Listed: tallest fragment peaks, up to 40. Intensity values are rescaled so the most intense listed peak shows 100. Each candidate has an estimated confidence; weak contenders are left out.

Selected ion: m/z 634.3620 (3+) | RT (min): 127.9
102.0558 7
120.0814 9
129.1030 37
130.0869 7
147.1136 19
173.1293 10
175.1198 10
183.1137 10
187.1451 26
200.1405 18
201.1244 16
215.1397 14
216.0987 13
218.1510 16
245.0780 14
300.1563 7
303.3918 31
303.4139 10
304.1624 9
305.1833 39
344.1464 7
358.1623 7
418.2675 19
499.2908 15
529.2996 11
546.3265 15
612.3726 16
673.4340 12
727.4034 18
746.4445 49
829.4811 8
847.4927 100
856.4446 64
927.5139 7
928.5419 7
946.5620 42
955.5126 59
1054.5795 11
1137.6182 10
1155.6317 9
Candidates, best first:
* AKGEILDEVVTLSQISAK | confident, 99%
Monoisotopic mass: 1900.0517 Da
Backbone bonds with an ion: 13 of 17
Peak identities:
102.0558 7 imm(E)
120.0814 9 unassigned
129.1030 37 y1-18
130.0869 7 y1-17
147.1136 19 y1
173.1293 10 unassigned
175.1198 10 unassigned
183.1137 10 b2-17
187.1451 26 internal TL-28
200.1405 18 b2
201.1244 16 y2-17
215.1397 14 internal TL
216.0987 13 internal SQ
218.1510 16 y2
245.0780 14 internal DE
300.1563 7 internal GEI
303.3918 31 unassigned
303.4139 10 unassigned
304.1624 9 unassigned
305.1833 39 y3
344.1464 7 internal DEV
358.1623 7 internal LDE
418.2675 19 y4
499.2908 15 b5
529.2996 11 y5-17
546.3265 15 y5
612.3726 16 b6
673.4340 12 unassigned
727.4034 18 b7
746.4445 49 y7
829.4811 8 y8-18
847.4927 100 y8
856.4446 64 b8
927.5139 7 a9
928.5419 7 unassigned
946.5620 42 y9
955.5126 59 b9
1054.5795 11 b10
1137.6182 10 b11-18
1155.6317 9 b11

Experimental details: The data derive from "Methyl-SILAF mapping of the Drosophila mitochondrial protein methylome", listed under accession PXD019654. Sampled organism(s): Drosophila melanogaster. The peptides result from digestion with trypsin. Fragmentation type: HCD.